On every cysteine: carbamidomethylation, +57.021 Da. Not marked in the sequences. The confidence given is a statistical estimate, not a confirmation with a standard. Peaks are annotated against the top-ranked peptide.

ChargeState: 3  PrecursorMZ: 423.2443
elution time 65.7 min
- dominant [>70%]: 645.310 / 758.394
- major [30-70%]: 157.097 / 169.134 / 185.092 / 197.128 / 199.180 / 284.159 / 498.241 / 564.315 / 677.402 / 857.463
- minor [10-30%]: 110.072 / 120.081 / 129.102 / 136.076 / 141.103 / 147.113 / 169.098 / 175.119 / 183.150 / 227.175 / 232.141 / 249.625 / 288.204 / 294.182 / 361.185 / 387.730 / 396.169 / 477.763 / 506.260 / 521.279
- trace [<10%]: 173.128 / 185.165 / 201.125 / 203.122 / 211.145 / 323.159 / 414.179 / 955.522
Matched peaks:
y1	175.119
y2	232.141
y3	361.185
y4	498.241
y4++	249.625
y5	645.310
y5++	323.159
y6	758.394
y7	857.463
y8++	477.763
y9++	521.279
b2	227.175
a2	199.180
int SP-CO	157.097
int PV-CO	169.134
int LS-CO	173.128
int SP	185.092
int PV	197.128
int LS	201.125
int SPV	284.159
int FHE-H2O	396.169
int FHE	414.179
imm. H	110.072
imm. F	120.081
Top candidate: LLSPVIFHEGR - 0.99
PTMs: none | Molecular formula: C59H94N16O15 | Mass error: +2.1 ppm | Matched intensity: 73% | Cleavages seen: 9 of 10 | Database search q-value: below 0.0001 | Protein: Glycerol-3-phosphate 2-O-acyltransferase 6 (GPAT6, A0A3Q7I0S2) | Location: 225-235 | Organism: Solanum lycopersicum | Precursor neutral mass: 1266.711 Da | Order not fixed by the main ion series: none

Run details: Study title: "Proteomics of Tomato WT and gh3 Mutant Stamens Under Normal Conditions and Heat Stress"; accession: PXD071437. The biological source of the sample is Solanum lycopersicum. The digest was prepared with trypsin. Instrument of acquisition: Q Exactive.